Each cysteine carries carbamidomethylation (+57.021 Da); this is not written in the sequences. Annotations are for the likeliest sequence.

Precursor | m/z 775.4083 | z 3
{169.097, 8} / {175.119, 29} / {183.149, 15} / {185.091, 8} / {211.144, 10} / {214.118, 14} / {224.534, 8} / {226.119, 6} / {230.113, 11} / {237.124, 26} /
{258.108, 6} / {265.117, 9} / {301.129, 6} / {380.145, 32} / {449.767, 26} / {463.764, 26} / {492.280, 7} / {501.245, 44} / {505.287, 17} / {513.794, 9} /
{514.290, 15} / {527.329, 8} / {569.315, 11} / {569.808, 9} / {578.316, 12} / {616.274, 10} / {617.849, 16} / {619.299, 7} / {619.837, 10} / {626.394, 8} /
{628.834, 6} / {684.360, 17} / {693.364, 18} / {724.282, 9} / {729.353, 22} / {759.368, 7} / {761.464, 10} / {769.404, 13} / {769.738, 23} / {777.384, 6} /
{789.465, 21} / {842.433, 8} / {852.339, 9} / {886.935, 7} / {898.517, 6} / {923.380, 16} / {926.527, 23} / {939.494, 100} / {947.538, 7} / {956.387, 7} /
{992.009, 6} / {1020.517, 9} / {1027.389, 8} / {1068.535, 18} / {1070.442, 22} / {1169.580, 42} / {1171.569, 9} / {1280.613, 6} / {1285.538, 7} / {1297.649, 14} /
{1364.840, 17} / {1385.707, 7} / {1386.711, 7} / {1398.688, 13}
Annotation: {"175.119": "y1", "501.245": "y3", "616.274": "y4", "729.353": "y5", "842.433": "y6", "939.494": "y7", "1068.535": "y8", "1169.580": "y9", "1297.649": "y10", "1398.688": "y11", "1020.517": "y16^2+", "527.329": "b4", "626.394": "b5", "789.465": "b6", "926.527": "b7", "463.764": "b7^2+", "514.290": "b8^2+", "578.316": "b9^2+", "628.834": "b10^2+", "1385.707": "b11", "693.364": "b11^2+", "1280.613": "y10-NH3", "759.368": "y12-H2O^2+", "505.287": "b8-H2O^2+", "569.315": "b9-H2O^2+", "569.808": "b9-NH3^2+", "619.837": "b10-H2O^2+", "684.360": "b11-H2O^2+", "761.464": "a6", "769.404": "parent-H2O^3+", "769.738": "parent-NH3^3+", "183.149": "internal-PI-CO", "211.144": "internal-PI", "230.113": "internal-TQ", "301.129": "internal-YH", "1386.711": "b11 iso1"}
Call: KRLEVYHTQTEPIIDYYR
How sure: 99%
Mods: none; Calculated monoisotopic mass: 2323.1961 Da; Mass error: +3.0 ppm; Matched intensity: 66%; Backbone bonds with an ion: 14 of 17; Protein match: Adenylate kinase (adk, A0ABY6IA72); Position in protein: 171-188; Organism: Streptomyces peucetius; Measured neutral mass: 2323.203 Da; Residues the ladder does not order: K1-R2, L3-E4

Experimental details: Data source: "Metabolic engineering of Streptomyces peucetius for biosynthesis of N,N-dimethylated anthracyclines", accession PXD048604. The sample was sourced from Streptomyces peucetius subsp. caesius. The protein sample was treated with trypsin for digestion. Fragmentation was carried out by HCD, with Q Exactive HF as the instrument.